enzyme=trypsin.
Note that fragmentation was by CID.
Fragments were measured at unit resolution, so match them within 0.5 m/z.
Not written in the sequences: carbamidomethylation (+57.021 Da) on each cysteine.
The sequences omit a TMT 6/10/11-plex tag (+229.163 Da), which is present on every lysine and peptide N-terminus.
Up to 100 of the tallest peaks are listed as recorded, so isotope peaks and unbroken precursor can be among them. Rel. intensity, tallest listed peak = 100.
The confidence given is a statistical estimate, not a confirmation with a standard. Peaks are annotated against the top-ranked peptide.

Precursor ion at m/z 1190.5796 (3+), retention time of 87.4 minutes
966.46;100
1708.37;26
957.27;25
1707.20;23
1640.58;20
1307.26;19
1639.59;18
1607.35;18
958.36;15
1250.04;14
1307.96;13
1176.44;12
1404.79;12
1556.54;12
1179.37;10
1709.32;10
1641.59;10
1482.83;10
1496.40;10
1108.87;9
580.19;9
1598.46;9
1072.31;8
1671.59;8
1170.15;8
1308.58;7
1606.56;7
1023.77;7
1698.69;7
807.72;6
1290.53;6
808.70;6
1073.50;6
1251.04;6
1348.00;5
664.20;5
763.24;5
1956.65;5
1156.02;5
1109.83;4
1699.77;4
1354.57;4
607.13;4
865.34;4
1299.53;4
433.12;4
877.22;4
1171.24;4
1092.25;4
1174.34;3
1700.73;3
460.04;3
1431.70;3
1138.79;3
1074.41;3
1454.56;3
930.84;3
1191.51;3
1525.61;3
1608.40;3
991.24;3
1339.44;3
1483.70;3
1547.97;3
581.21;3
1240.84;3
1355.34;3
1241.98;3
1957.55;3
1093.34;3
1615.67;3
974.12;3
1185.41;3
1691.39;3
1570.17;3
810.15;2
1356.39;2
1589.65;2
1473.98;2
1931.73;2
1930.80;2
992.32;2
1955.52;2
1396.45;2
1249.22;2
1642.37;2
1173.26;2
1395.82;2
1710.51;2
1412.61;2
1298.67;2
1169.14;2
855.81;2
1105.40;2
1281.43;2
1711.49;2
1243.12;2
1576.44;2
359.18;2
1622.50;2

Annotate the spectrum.
433.12 is y2, 580.19 is y3, 810.15 is y5, 957.27 is y6, 1072.31 is y7, 1930.80 is y15, 966.46 is y15++, 1108.87 is y18++, 460.04 is b2, 607.13 is b3, 664.20 is b4, 763.24 is b5, 877.22 is b6, 991.24 is b7, 1092.25 is b8, 1354.57 is b10, 1639.59 is b13, 1250.04 is b21++, 1307.26 is b22++, 1412.61 is y10-H2O, 581.21 is y3 M+1, 958.36 is y6 M+1, 992.32 is b7 M+1, 1073.50 is y7 M+1, 1093.34 is b8 M+1, 1640.58 is b13 M+1, 1931.73 is y15 M+1

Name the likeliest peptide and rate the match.
1) ETFGVNNTVYGIDAMNPSSRDDFTEFGK [99%]

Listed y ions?
y2, y3, y5, y6, y7, y15 and y18.

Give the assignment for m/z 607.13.
Identity of m/z 607.13: b3 - the first 3 residues (ETF), charge 1+.

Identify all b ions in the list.
b2, b3, b4, b5, b6, b7, b8, b10, b13, b21 and b22.

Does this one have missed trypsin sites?
1 in total, after R20.